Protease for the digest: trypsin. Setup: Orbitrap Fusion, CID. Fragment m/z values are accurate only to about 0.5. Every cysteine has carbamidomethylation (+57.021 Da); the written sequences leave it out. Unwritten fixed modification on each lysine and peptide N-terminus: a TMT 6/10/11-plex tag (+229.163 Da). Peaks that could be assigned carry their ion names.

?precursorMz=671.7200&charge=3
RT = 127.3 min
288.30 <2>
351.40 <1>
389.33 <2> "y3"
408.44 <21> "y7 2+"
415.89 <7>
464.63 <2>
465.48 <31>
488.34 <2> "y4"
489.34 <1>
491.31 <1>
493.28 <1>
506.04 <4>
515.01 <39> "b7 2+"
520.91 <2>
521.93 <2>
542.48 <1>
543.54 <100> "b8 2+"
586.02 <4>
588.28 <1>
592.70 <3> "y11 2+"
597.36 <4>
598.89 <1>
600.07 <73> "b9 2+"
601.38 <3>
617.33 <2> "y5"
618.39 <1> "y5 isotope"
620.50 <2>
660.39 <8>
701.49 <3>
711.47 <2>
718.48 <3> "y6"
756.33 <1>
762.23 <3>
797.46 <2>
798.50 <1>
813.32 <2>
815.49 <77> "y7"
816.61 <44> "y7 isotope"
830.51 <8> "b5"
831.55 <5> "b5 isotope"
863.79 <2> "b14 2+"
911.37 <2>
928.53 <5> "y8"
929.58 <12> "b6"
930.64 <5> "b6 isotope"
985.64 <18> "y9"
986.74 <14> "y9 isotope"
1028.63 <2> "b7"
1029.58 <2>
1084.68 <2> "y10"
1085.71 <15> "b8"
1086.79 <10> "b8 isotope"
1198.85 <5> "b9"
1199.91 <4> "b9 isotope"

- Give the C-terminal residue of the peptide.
  R, arginine.

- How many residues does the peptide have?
  It contains 16 residues.

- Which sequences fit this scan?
  1) EQTIEVVGIPTEVTLR [secure, 99%]

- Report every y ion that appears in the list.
  y3, y4, y5, y6, y7, y8, y9, y10 and y11.